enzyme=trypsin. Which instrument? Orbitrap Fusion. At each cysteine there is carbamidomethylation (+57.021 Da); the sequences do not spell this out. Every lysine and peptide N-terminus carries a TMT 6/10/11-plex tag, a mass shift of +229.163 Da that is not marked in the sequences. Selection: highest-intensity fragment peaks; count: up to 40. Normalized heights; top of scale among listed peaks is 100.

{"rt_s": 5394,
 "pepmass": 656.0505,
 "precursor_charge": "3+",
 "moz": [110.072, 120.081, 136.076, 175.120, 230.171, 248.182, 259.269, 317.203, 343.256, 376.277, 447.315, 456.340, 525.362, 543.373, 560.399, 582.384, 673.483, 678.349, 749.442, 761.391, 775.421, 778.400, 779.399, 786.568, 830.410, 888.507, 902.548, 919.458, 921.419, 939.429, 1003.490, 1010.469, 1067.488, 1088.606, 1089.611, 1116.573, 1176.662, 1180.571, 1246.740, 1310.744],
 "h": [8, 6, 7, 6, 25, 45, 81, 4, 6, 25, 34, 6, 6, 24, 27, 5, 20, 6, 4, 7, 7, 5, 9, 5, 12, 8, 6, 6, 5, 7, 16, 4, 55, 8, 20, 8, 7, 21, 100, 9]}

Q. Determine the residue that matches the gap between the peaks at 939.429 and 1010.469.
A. Observed 71.040, residue mass 71.037, matched to alanine (A).

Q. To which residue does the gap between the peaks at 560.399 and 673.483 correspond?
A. The two peaks differ by 113.084; this matches leucine or isoleucine (L/I), residue mass 113.084.

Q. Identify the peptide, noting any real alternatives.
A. PM(+15.99)FGTCAGLIILAK 0.95

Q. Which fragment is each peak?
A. 376.277 y1 | 447.315 y2 | 560.399 y3 | 673.483 y4 | 786.568 y5 | 678.349 b4 | 779.399 b5 | 939.429 b6 | 1010.469 b7 | 1067.488 b8 | 1180.571 b9 | 543.373 y3-17 | 761.391 b5-18 | 921.419 b6-18 | 1003.490 b8-64 | 1116.573 b9-64 | 120.081 immonium F | 230.171 cleaved tag

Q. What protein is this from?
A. Pyridoxal 5'-phosphate synthase subunit PdxT (pdxT, P37528), residues 74 to 87.

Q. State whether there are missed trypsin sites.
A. No.

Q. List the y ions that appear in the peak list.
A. y1, y2, y3, y4 and y5.